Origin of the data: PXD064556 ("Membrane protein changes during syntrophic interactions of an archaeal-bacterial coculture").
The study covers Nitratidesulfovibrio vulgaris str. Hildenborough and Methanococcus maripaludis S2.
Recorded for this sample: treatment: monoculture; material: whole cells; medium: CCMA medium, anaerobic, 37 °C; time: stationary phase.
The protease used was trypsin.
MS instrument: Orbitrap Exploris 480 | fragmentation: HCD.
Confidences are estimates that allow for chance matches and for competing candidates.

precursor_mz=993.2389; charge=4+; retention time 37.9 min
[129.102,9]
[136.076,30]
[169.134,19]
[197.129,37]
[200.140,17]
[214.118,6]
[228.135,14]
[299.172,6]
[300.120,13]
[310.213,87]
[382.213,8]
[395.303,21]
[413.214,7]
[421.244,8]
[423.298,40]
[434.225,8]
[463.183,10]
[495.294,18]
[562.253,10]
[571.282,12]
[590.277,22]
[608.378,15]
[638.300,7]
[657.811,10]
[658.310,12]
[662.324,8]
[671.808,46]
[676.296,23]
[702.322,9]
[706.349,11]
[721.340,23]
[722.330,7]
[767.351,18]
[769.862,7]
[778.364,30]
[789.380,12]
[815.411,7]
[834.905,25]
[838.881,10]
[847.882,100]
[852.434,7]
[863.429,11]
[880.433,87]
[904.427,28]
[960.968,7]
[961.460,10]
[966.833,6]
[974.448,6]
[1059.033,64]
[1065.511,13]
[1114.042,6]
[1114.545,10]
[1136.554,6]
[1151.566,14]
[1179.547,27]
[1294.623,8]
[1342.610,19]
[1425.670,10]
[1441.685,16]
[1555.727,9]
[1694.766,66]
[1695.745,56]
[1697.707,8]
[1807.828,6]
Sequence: AFGPGHAEIPSDYVNIGQPVIIPGDMGTASYLMHGTEK
Estimated probability: 99%
Formula: C177H269N45O55S2
Calculated mass: 3968.9077 Da
Intensity explained: 85%
Cleavages seen: 21 of 37
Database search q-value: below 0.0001
Source protein: tRNA-splicing ligase RtcB (rtcB, Q6LXF9)
Protein's organism: Methanococcus maripaludis
Neutral mass: 3968.926 Da
Stretches of unproven order: A1-A7, P10-D12, P19-V20, P23-D25, G27-T28, S30-Y31, G35-K38
Ions assigned:
- 129.102: y1-H2O+
- 136.076: immonium Y
- 169.134: int PV-CO
- 197.129: int PV
- 200.140: int NI-CO
- 214.118: int VN
- 228.135: int NI
- 299.172: int IGQ
- 300.120: int PSD
- 310.213: int PVI
- 382.213: int GQPV
- 413.214: int NIGQ
- 423.298: int PVII
- 434.225: y4+
- 463.183: int PSDY
- 562.253: int PSDYV
- 571.282: y5+
- 590.277: b12++
- 638.300: b7+
- 671.808: b13++
- 676.296: int PSDYVN
- 702.322: y6+
- 706.349: y20+++
- 721.340: b14++
- 767.351: b8+
- 769.862: b15-NH3++
- 778.364: b15++
- 815.411: y7+
- 834.905: b16++
- 838.881: y16-H2O++
- 847.882: y16++
- 852.434: a9+
- 863.429: b17++
- 880.433: b9+
- 904.427: y17++
- 960.968: y18++
- 961.460: y8-NH3+
- 1059.033: y20++
- 1065.511: y9+
- 1114.042: y21-H2O++
- 1114.545: y21-NH3++
- 1136.554: y10+
- 1151.566: y22++
- 1179.547: b12+
- 1294.623: y12+
- 1342.610: b13+
- 1425.670: y13+
- 1441.685: b14+
- 1555.727: b15+
- 1694.766: y16+
- 1807.828: y17+